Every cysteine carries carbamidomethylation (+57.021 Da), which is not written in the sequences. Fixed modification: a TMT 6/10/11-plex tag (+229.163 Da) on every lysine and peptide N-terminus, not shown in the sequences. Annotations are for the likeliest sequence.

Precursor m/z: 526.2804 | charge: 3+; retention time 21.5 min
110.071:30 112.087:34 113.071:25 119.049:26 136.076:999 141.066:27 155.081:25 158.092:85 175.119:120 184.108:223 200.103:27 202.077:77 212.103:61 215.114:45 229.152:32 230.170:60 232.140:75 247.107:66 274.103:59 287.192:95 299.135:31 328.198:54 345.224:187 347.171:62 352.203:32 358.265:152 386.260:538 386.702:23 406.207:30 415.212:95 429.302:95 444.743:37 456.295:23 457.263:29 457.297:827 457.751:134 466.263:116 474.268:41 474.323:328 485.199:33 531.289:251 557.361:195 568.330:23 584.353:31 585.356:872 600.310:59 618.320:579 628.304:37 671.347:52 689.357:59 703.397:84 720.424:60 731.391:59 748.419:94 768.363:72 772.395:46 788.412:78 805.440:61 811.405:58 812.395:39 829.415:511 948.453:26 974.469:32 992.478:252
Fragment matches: 175.119 y1, 232.140 y2, 345.224 y3, 474.268 y4, 531.289 y5, 618.320 y6, 689.357 y7, 772.395 y8, 386.702 y8²⁺, 829.415 y9, 415.212 y9²⁺, 992.478 y10, 287.192 b1, 386.260 b2, 457.297 b3, 585.356 b4, 748.419 b5, 805.440 b6, 158.092 y1-NH3, 215.114 y2-NH3, 328.198 y3-NH3, 600.310 y6-H2O, 671.347 y7-H2O, 811.405 y9-H2O, 812.395 y9-NH3, 406.207 y9-H2O²⁺, 974.469 y10-H2O, 568.330 b4-NH3, 731.391 b5-NH3, 788.412 b6-NH3, 358.265 a2, 429.302 a3, 557.361 a4, 720.424 a5, 113.071 int. GT[Dehydrated]-CO, 141.066 int. GT[Dehydrated], 155.081 int. T[Dehydrated]A, 200.103 int. AQ, 212.103 int. GT[Dehydrated]A, 274.103 int. SGE, 299.135 int. GT[Dehydrated]AS, 112.087 imm(R-NH3), 136.076 imm(Y), 230.170 cleaved tag
Call: GVAQYGT[Dehydrated]ASGELGR [very likely]
Modifications: dehydration on T7
Molecular formula: C65[13C]4H110N19[15N]O22
Backbone bonds with an ion: 13 of 13
Precursor neutral mass: 1575.819 Da
Residues the ladder does not order: none

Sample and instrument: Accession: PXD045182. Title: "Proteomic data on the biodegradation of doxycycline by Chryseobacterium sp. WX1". The sample is from Chryseobacterium sp. P567. Sample conditions: strain: WX1; material: cells; time: 24 h; medium: doxycycline degradation medium. Protease for the digest: trypsin. Measured on Orbitrap Exploris 480 (HCD).